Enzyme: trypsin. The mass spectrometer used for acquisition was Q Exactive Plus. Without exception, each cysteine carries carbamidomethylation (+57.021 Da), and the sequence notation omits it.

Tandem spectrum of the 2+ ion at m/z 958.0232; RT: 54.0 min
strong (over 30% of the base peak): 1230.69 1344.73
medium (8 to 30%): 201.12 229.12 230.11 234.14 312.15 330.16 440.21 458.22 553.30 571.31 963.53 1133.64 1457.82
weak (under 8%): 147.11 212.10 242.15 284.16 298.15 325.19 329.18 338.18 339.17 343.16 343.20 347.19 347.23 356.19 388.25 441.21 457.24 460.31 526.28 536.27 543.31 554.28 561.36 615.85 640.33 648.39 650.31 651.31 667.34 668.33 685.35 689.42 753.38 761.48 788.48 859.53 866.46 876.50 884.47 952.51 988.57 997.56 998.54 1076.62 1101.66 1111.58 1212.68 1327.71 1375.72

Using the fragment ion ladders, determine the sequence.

Since the precursor at m/z 958.0232 has charge 2+, its neutral mass is 1914.032 Da.

The y-ion series, read from the C-terminus, with a start of 19.018 (water plus a proton):
y1 147.11: +128.09 = K
y2 234.14: +87.03 = S
y3 347.23: +113.09 = L/I
y4 460.31: +113.08 = L/I
y5 561.36: +101.05 = T
y6 648.39: +87.03 = S
y7 761.48: +113.09 = L/I
y8 876.50: +115.02 = D
y9 963.53: +87.03 = S
y10 1076.62: +113.09 = L/I
y11 1133.64: +57.02 = G
y12 1230.69: +97.05 = P
y13 1344.73: +114.04 = N
y14 1457.82: +113.09 = L/I
Spacing between the final y ion and MH+: 457.22 = a gap (residues unknown)

b series, reading in from the N-terminus, initial value a proton (1.007):
b2 229.12: +228.11 = a gap that may be D + L/I, or E + V, or M + P (this step gives no order)
b3 330.16: +101.04 = T
b4 458.22: +128.06 = Q
b5 571.31: +113.09 = L/I
b6 685.35: +114.04 = N
b 952.51: +267.16 = a gap (residues unknown)

Combined: {228.11}TQLNPGLSDLSTLLSK. These steps give only the mass of each gap. Mass does not tell L from I, so L stands for either.

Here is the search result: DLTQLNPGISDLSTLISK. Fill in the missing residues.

Gap 228.11 -> DL (228.111)
The peptide's calculated mass is 1914.031 Da.

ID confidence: 99%
Fragment annotation: y1 147.11, a2 201.12, NP internal 212.10, b2 229.12, TQ internal 230.11, y2 234.14, QL internal 242.15, b3-H2O 312.15, LNP internal 325.19, b3 330.16, LTQ internal 343.20, y3 347.23, QLN internal 356.19, b4-H2O 440.21, TQLN internal 457.24, b4 458.22, y4 460.31, a5 543.31, b5-H2O 553.30, b5-NH3 554.28, y5 561.36, b5 571.31, y12++ 615.85, y6 648.39, b6-H2O 667.34, b6-NH3 668.33, b6 685.35, y7 761.48, y8 876.50, b9 952.51, y9 963.53, y10 1076.62, y11 1133.64, y12-H2O 1212.68, y12 1230.69, y13-NH3 1327.71, y13 1344.73, y14 1457.82